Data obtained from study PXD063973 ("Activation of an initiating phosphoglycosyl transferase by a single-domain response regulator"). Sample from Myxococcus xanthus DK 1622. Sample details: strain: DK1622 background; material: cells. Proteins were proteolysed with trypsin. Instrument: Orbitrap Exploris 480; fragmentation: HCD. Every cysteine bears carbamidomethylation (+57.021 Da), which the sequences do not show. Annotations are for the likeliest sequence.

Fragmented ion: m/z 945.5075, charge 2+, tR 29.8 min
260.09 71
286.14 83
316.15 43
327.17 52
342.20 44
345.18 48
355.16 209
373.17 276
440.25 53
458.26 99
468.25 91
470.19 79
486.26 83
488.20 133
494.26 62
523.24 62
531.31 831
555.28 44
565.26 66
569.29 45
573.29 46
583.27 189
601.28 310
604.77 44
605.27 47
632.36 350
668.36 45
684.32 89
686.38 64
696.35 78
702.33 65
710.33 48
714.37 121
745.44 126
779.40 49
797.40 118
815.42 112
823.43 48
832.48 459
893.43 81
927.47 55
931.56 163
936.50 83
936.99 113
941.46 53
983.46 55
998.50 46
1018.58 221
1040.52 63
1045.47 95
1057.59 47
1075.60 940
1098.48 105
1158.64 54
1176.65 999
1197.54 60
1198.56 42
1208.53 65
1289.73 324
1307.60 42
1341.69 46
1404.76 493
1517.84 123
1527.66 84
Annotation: 531.31 = y5 | 632.36 = y6 | 745.44 = y7 | 832.48 = y8 | 1018.58 = y10 | 1075.60 = y11 | 1176.65 = y12 | 1289.73 = y13 | 1404.76 = y14 | 1517.84 = y15 | 286.14 = b3 | 373.17 = b4 | 486.26 = b5 | 601.28 = b6 | 714.37 = b7 | 815.42 = b8 | 1057.59 = y11-H2O | 1158.64 = y12-H2O | 355.16 = b4-H2O | 468.25 = b5-H2O | 583.27 = b6-H2O | 696.35 = b7-H2O | 797.40 = b8-H2O | 941.46 = b10-H2O | 1040.52 = b11-H2O | 1341.69 = b14-H2O | 345.18 = a4 | 458.26 = a5 | 573.29 = a6 | 686.38 = a7 | 936.50 = precursor-H2O++ | 936.99 = precursor-NH3++ | 260.09 = int. DGS | 316.15 = int. SLD | 342.20 = int. LDL
Proposed peptide: LDGSLDLTGSVSLTPSTVK, firm
Modified residues: none
Molecular formula: C81H140N20O31
Precursor error: +0.6 ppm
Cleavages seen: 11 of 18
Organism: Myxococcus xanthus
Observed mass: 1889.000 Da
Stretches of unproven order: L1-G3, S10-V11, P15-K19
Likely co-fragmented peptide: LYGHSSASGANYVSNEVDCLTDFEAK/3 at m/z 945.42, with 494.26 = y4 | 710.33 = y6 | 823.43 = y7 | 1045.47 = b11 | 1098.48 = y9 | 1197.54 = y10 | 1208.53 = b12 | 1307.60 = b13 | 1527.66 = y13